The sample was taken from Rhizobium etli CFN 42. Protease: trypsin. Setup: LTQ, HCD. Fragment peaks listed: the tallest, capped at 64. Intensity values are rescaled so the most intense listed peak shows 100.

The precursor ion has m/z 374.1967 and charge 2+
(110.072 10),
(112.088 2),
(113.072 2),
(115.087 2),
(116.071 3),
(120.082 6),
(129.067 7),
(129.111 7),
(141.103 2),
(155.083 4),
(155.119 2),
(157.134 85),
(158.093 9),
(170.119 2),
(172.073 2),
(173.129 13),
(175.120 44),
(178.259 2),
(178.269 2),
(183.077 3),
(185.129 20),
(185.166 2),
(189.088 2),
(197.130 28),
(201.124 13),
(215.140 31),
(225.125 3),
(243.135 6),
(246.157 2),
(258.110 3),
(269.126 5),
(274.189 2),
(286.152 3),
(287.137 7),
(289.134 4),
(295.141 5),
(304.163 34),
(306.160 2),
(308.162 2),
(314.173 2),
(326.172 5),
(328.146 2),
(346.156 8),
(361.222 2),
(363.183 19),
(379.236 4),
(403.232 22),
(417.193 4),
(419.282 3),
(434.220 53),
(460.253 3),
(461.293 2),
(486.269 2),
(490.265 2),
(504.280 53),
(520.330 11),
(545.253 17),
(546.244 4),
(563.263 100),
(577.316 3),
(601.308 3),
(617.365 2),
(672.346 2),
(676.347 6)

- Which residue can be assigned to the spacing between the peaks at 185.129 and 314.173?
  The match is glutamate (E): gap 129.044, residue mass 129.043.

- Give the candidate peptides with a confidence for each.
  ALEAGMR, probability 0.99

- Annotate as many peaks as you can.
  y1 at 175.120 | y2 at 306.160 | y3 at 363.183 | y4 at 434.220 | y5 at 563.263 | y6 at 676.347 | b2 at 185.129 | b3 at 314.173 | y1-NH3 at 158.093 | y2-NH3 at 289.134 | y3-NH3 at 346.156 | y4-NH3 at 417.193 | y5-H2O at 545.253 | a2 at 157.134 | int AG at 129.067 | int LE-CO at 215.140 | int LE-H2O at 225.125 | int LE at 243.135 | int EAG at 258.110 | imm R-NH3 at 112.088

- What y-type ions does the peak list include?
  y1, y2, y3, y4, y5 and y6.

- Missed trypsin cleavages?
  Zero missed sites.